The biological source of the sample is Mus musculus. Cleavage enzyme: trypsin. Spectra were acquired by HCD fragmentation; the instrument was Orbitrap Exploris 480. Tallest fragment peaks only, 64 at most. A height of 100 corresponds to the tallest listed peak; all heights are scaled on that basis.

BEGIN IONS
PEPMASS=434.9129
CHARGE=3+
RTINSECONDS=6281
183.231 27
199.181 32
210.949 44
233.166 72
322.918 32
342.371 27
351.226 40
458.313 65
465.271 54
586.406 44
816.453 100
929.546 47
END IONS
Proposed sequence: VHHLALKDDVR (low, 60%)
Observed mass: 1301.717 Da
What each peak is:
  465.271 y8^2
  816.453 y7
  929.546 y8